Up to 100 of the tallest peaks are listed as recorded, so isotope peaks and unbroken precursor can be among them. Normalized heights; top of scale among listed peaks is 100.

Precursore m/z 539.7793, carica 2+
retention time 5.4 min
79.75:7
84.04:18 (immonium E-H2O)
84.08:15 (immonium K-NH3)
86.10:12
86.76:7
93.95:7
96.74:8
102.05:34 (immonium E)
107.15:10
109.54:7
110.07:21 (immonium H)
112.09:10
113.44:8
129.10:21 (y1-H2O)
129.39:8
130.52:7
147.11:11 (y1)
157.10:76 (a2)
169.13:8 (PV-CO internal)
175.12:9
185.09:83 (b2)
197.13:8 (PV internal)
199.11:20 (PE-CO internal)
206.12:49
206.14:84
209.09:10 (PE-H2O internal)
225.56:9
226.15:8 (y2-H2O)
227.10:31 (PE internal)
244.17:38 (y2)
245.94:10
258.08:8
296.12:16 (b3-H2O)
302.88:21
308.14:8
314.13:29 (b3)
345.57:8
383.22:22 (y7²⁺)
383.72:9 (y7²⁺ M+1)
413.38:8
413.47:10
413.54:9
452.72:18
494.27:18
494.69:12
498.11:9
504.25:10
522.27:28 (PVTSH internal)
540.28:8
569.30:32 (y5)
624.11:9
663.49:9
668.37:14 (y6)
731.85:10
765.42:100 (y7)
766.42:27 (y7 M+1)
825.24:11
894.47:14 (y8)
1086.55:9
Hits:
1. SPEPVTSHPK (firm, 99%)
Modified residues: none
Calculated monoisotopic mass: 1077.5455 Da
Intensity explained: 61%
Organism: Mus musculus

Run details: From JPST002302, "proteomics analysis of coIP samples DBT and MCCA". The sample was prepared from Mus musculus. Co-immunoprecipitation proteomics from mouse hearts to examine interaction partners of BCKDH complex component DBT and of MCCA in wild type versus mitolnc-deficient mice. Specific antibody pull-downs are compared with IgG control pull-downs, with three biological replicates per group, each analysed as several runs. Digest: trypsin. The mass spectrometer used was Q Exactive, with HCD as the fragmentation method.